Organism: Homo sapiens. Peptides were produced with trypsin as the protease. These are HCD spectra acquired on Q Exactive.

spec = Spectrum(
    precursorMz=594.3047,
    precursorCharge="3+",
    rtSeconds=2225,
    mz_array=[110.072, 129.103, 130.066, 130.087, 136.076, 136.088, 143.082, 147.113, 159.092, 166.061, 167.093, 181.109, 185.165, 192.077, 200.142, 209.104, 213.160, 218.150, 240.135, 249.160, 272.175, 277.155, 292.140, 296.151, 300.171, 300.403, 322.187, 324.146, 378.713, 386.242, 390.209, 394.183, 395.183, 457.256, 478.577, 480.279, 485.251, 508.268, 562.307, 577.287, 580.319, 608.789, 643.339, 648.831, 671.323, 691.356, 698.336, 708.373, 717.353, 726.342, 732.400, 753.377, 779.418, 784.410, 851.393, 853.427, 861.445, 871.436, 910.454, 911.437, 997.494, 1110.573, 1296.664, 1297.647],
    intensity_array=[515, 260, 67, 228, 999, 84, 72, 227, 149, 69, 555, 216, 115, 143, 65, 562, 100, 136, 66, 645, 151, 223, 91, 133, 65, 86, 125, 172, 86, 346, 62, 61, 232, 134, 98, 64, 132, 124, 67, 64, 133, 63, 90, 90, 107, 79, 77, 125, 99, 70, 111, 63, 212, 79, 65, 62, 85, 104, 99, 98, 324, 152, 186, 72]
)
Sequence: YLAHWLSMAQH[+57.0215]PAAK (prob. 0.90)
PTMs: carbamidomethylation on H11 | Molecular formula: C82H121N23O20S | Calculated monoisotopic mass: 1779.8879 Da | Precursor error: +2.5 ppm | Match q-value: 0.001 | Protein match: Phosphoenolpyruvate carboxykinase, cytosolic [GTP] (PCK1, P35558) | Residues the ladder does not order: Y1-L2, P12-A13
Matched peaks: Imm-Y (136.076), a(2) (249.160), int AH (209.104), Imm-H (110.072), y(4) (386.242), y(9) (997.494), y(1)-H2O (129.103), int AHW (395.183), y(1)-NH3 (130.087), y(1) (147.113), b(2) (277.155), int AH-CO (181.109), y(7) (779.418), y(11) (1296.664), int HW (324.146), y(10) (1110.573), int WL-CO (272.175), Imm-W (159.092), y(2) (218.150), a(4) (457.256), int HW-CO (296.151), y(5) (580.319), b(4) (485.251), int LAH (322.187), y(6) (708.373), int LAHW (508.268), b(5) (671.323), b(7) (871.436), y(12)²⁺ (717.353), y(8) (910.454), y(12)³⁺ (478.577), int H[+57.0215]P (292.140), y(11)²⁺ (648.831), a(5) (643.339), y(6)-NH3 (691.356), b(6) (784.410), b(11)²⁺ (698.336), int AA (143.082), int PAA (240.135), int WL (300.171), b(7)-H2O (853.427), y(7)²⁺ (390.209), int AQH[+57.0215] (394.183)